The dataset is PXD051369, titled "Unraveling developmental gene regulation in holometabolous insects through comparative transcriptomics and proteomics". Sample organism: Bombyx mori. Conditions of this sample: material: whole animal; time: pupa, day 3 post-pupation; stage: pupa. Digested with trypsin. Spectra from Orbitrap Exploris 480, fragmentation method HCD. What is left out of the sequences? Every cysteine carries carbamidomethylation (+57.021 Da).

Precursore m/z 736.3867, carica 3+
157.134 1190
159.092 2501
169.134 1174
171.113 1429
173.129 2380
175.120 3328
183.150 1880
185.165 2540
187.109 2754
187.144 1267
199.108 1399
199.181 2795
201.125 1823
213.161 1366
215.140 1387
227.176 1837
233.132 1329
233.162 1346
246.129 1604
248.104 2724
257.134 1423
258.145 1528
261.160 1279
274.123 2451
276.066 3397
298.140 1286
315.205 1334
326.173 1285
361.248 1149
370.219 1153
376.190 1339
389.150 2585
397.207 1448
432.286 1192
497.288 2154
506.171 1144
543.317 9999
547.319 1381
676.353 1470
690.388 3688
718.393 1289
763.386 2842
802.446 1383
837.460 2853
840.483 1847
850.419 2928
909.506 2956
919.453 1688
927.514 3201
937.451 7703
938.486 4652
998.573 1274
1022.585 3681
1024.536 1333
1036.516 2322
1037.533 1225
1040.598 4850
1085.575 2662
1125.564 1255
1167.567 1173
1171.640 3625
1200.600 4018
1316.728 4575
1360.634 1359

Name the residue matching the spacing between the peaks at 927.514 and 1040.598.
Observed difference: 113.084. Matching residue: leucine or isoleucine (L/I). Residue mass: 113.084.

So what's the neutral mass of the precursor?
Neutral mass: 2206.138 Da; formula: (m/z − 1.00728) × 3.

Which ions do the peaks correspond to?
- 937.451: y9
- 1040.598: b9
- 1022.585: b9-H2O
- 1171.640: b10
- 927.514: b8
- 909.506: b8-H2O
- 850.419: y8
- 763.386: y7
- 185.165: a2
- 1036.516: y10
- 497.288: b4
- 840.483: b7
- 919.453: y9-H2O
- 676.353: y6
- 547.319: y5
- 213.161: b2
- 432.286: y4
- 1167.567: y11
- 361.248: y3

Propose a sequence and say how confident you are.
VIFHPVFSLMVSSSEDATIK - almost certain, 99%
Probably mixed in: ICDFTFFPGIEK, charge 2, m/z 737.36; its peaks: b2 274.123, b3 389.150, y5 543.317, y6 690.388, y7 837.460, y9 1085.575, y10 1200.600, y11 1360.634